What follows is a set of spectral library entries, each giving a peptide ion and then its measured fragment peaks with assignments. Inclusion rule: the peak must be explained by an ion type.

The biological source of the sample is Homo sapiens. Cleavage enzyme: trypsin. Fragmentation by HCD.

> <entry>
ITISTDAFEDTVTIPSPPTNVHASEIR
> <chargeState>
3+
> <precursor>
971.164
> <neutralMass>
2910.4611
# m/z (Th)	INTENSITY [%]	Ion
175.120	5	y1
185.092	4	PS internal
187.144	18	a2
197.129	9	b2-H2O
201.124	4	IS internal
215.139	25	b2
284.162	6	TIS-H2O internal
288.204	8	y2
302.171	4	TIS internal
310.213	17	b3-H2O
375.152	3	STDA internal
397.245	5	b4-H2O
415.255	5	b4
417.198	4	ISTD internal
575.317	4	y5
610.824	100	y11^2+
631.334	5	b6
654.341	7	y12^2+
654.841	8	y12^2+ M+1
693.864	4	y13-H2O^2+
694.360	6	y6-H2O
702.867	68	y13^2+
703.368	74	y13^2+ M+1
712.375	9	y6
759.409	10	y14^2+
809.935	4	y15^2+
831.432	4	b8-H2O
1093.507	5	b10
1123.587	9	y10
1176.542	4	b11-H2O
1198.590	3	y22^2+
1199.099	7	y22^2+ M+1
1220.640	17	y11
1275.620	6	b12-H2O
1292.633	5	y24^2+
1293.134	14	y24^2+ M+1
1307.675	5	y12
1376.660	6	b13-H2O
1404.725	73	y13
END
Reliability: 0.99

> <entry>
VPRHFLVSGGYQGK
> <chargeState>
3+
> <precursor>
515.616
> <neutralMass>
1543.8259
# m/z (Th)	INTENSITY [%]	Ion
101.071	6	Imm-Q
110.071	6	Imm-H
120.080	54	Imm-F
129.102	7	y1-H2O
136.075	19	Imm-Y
147.113	4	y1
186.124	5	y2-H2O
204.134	23	y2
245.648	10	b4^2+
314.184	7	y3-H2O
315.168	12	y3-NH3
319.182	62	b5^2+
332.192	18	y3
348.674	6	y7^2+
365.147	9	SGGY internal
375.723	47	b6^2+
425.257	15	b7^2+
490.288	59	b4
525.797	17	b10^2+
609.294	22	y6
637.357	47	b5
696.330	100	y7
723.381	35	y13^2+
750.443	33	b6
795.398	43	y8
END
Reliability: 0.99